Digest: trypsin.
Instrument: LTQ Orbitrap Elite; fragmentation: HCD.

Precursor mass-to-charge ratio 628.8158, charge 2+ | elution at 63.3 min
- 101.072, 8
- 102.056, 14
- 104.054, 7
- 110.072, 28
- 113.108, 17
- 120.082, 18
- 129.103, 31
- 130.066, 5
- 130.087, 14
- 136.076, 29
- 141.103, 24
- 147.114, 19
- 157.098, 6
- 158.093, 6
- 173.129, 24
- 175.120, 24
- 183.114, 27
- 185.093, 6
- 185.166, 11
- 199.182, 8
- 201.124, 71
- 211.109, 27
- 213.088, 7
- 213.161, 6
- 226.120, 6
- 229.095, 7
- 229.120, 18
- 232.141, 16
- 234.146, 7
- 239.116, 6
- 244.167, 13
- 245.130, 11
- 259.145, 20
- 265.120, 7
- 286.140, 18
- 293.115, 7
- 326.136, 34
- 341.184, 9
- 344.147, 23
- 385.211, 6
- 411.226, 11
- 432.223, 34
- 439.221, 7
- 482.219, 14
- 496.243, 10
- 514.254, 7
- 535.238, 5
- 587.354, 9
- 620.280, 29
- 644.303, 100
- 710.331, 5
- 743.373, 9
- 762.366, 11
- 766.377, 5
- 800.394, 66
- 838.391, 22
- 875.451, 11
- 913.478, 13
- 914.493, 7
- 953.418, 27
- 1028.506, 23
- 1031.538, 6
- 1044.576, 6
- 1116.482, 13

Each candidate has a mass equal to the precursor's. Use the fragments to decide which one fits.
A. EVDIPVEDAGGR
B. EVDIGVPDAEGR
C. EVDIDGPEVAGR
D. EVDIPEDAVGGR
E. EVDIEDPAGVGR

Candidate B: EVDIGVPDAEGR. Count the b and y ions that match: 7 for A, 11 for B, 7 for C, 7 for D and 7 for E.

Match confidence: 99%
Marked peaks:
644.303 y6+
201.124 a2+
800.394 y8+
326.136 b3-H2O+
432.223 y4+
129.103 internal GV-CO
211.109 b2-H2O+
175.120 y1+
1028.506 y10+
344.147 b3+
229.120 b2+
286.140 internal DIG
232.141 y2+
102.056 a1+
913.478 y9+
496.243 b5-H2O+
743.373 y7+
514.254 b5+
439.221 b4-H2O+
213.088 internal PD
185.093 internal PD-CO
158.093 y1-NH3+
157.098 internal GV
385.211 internal VDIG